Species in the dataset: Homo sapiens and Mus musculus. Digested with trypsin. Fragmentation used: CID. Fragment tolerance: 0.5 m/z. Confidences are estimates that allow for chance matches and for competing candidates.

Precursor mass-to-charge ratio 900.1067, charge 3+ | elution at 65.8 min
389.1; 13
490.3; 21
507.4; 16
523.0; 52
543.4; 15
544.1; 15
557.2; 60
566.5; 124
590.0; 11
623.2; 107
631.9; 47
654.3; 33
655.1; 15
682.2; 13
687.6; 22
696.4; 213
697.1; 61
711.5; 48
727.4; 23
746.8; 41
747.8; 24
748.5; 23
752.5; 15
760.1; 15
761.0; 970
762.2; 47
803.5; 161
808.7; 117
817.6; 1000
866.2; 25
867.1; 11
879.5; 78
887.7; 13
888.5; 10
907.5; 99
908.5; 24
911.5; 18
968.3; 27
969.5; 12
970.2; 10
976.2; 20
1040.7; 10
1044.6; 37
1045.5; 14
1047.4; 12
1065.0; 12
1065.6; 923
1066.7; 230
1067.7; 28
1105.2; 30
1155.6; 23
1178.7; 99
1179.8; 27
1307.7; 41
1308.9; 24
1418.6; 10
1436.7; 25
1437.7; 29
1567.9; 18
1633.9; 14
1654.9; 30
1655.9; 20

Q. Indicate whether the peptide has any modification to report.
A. Yes, namely a TMT 6/10/11-plex tag on the N-terminus.

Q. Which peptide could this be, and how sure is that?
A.
1. (+229.16)-NYFGPVHSMEELPGYEETLTR (confidence 99%)

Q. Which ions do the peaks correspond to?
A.
523.0: b7++
566.5: b8++
623.2: b9-H2O++
631.9: b9++
687.6: b10-H2O++
696.4: b10++
711.5: b4
748.5: y6
761.0: b11++
808.7: b12-H2O++ or b5
817.6: b12++
866.2: b13++
907.5: b6
908.5: b6 iso1
1044.6: b7
1045.5: b7 iso1
1065.6: y9
1066.7: y9 iso1
1105.2: b17++
1155.6: b18++
1178.7: y10
1179.8: y10 iso1
1307.7: y11
1308.9: y11 iso1
1436.7: y12
1567.9: y13
1633.9: b12
1654.9: y14
1655.9: y14 iso1

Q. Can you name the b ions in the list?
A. b4, b6, b7, b8, b9, b10, b11, b12, b13, b17 and b18.